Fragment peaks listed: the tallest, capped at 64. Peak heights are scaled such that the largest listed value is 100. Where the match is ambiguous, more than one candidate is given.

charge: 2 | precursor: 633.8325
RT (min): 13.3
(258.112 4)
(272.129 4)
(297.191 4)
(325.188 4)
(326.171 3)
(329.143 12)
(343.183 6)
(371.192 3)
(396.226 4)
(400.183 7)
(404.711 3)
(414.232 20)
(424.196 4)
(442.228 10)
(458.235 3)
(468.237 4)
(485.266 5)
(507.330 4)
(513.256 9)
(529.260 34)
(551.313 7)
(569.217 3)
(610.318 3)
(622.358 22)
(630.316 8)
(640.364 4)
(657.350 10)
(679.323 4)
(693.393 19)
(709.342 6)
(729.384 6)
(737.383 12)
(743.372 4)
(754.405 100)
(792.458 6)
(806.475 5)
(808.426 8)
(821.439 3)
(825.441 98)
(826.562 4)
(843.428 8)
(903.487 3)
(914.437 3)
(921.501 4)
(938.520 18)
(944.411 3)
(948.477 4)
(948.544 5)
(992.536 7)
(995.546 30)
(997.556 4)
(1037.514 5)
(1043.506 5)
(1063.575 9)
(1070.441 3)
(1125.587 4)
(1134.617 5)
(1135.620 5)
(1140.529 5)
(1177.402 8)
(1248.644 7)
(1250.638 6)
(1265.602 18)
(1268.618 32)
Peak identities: APK internal at 297.191, PLD internal at 326.171, b4 at 329.143, AEGI internal at 371.192, y8-NH3++ at 404.711, a5 at 414.232, b5 at 442.228, a6 at 485.266, b6 at 513.256, y5 at 529.260, PKPLD internal at 551.313, b7 at 610.318, y6 at 657.350, y7-NH3 at 737.383, y7 at 754.405, y8-NH3 at 808.426, y8 at 825.441, y9-NH3 at 921.501, y9 at 938.520, b10 at 948.544, y10 at 995.546, b11 at 1063.575, b12 at 1134.617, b12 iso1 at 1135.620
First choice: AAEGIAPKPLDAN
Confidence: 99%
Modified residues: none; Molecular formula: C55H91N15O19; Precursor error: -8.8 ppm; Residues the ladder does not order: A1-E3, P9-L10

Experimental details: Proteolysis: trypsin. Which instrument? timsTOF Pro.